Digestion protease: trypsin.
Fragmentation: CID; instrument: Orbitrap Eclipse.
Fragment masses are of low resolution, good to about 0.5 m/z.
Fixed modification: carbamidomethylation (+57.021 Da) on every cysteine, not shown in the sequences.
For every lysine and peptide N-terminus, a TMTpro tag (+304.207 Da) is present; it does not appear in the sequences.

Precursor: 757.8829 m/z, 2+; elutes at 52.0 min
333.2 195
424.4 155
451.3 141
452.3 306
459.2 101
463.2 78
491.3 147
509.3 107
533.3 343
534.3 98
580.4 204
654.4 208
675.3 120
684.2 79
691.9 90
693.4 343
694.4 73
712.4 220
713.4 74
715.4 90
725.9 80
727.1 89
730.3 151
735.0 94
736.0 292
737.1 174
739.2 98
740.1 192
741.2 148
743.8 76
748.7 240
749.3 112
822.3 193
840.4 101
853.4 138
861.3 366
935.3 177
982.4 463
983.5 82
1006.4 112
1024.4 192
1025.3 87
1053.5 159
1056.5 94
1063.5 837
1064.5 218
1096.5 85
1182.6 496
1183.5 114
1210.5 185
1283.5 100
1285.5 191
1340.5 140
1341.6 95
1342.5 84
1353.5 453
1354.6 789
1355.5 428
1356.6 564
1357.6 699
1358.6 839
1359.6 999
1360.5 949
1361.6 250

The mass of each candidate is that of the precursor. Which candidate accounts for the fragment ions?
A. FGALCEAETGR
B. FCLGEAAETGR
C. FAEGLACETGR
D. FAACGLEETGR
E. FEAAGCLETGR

Answer: A, FGALCEAETGR.

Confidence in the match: confident
Annotated peaks: y3 (333.2); a1 (424.4); b1 (452.3); b2-H2O (491.3); b2 (509.3); y5 (533.3); y5 isotope (534.3); b3 (580.4); b4-H2O (675.3); b4 (693.4); b4 isotope (694.4); y7 (822.3); b5 (853.4); y8 (935.3); b6 (982.4); b6 isotope (983.5); y9 (1006.4); b7 (1053.5); y10 (1063.5); y10 isotope (1064.5); b8 (1182.6); b8 isotope (1183.5); b9 (1283.5); b10 (1340.5); b10 isotope (1341.6)